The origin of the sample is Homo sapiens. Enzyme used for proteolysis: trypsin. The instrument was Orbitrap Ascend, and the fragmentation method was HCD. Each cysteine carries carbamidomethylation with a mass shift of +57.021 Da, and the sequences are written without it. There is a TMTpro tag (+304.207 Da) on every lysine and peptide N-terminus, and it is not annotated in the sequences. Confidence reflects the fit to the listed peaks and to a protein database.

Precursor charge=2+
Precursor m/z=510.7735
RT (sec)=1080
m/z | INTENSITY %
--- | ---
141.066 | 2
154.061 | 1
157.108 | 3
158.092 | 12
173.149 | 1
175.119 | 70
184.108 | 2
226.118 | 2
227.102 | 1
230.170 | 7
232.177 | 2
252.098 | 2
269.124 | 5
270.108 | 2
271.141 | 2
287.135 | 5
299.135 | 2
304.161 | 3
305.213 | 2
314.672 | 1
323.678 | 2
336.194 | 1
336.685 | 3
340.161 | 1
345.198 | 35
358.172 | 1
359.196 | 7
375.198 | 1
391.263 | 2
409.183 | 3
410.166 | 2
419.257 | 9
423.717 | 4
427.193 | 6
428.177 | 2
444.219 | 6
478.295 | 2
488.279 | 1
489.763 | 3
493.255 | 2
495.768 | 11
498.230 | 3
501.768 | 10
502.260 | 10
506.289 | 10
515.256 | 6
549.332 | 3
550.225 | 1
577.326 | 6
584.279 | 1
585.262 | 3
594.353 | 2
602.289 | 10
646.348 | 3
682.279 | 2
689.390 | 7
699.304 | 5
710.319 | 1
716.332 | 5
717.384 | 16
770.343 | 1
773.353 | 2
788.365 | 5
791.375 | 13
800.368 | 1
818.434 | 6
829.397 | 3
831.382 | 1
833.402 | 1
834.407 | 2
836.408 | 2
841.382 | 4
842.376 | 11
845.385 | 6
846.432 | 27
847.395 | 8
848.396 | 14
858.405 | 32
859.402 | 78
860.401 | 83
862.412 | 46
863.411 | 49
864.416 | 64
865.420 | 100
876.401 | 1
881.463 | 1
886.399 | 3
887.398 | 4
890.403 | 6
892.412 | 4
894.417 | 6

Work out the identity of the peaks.
y(1) = 175.12, y(2) = 304.16, y(3) = 375.20, y(4) = 444.22, y(5) = 515.26, y(6) = 602.29, b(1) = 419.26, b(2) = 506.29, b(3) = 577.33, b(4) = 646.35, b(5) = 717.38, b(6) = 846.43, y(1)-H2O = 157.11, y(1)-NH3 = 158.09, y(2)-NH3 = 287.14, y(3)-NH3 = 358.17, y(4)-NH3 = 427.19, y(5)-NH3 = 498.23, y(6)-H2O = 584.28, y(6)-NH3 = 585.26, b(2)-H2O = 488.28, b(6)-NH3 = 829.40, a(1) = 391.26, a(2) = 478.30, a(3) = 549.33, a(5) = 689.39, a(6) = 818.43, precursor-H2O 2+ = 501.77, precursor-NH3 2+ = 502.26, int. S[-18.0106]AE-H2O = 252.10, int. S[-18.0106]AE = 270.11, int. SAS[-18.0106]A = 299.14, cleaved tag = 305.21

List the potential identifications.
1. NSAS[-18.0106]AER [0.90]

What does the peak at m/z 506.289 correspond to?
That peak, m/z 506.289, is b(2): the first 2 residues (NS), charge 1+.

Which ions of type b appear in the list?
b1, b2, b3, b4, b5 and b6.

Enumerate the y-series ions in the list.
y1, y2, y3, y4, y5 and y6.

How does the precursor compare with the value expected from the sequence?
Since the calculated m/z is 510.7733, the error works out to +0.4 ppm.